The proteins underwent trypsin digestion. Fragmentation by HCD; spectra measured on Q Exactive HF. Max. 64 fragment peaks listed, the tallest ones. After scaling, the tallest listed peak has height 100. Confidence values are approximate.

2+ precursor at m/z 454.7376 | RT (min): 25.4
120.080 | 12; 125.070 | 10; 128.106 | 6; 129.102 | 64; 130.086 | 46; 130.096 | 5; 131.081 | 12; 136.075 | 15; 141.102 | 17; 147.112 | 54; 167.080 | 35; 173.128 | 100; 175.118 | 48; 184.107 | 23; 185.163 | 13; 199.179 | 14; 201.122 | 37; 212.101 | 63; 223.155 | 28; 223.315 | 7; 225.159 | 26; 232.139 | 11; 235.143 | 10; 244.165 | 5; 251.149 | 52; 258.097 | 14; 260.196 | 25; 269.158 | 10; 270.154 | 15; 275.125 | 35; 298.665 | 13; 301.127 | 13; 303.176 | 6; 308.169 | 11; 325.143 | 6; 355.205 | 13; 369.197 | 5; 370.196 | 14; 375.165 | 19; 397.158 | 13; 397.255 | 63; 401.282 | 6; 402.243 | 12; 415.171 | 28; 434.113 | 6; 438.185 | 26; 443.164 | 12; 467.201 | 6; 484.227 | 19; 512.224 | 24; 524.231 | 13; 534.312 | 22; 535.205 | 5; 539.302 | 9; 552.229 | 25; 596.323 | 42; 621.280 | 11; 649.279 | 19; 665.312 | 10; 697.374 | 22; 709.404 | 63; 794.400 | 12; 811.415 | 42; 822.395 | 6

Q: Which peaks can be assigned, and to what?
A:
y1 +K 147.112
y2 +I 260.196
y3 +H 397.255
y4 +H 534.312
b3 +SWT 375.165
b4 +H 512.224
b5 +H 649.279
b5++ 325.143
y1-H2O 129.102
y1-NH3 130.086
a4 484.227

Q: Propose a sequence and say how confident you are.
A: SWTHHIK
Match confidence: good

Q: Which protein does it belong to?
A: Pleckstrin homology domain-containing family G member 3 (Plekhg3, Q4VAC9), residues 384 to 390.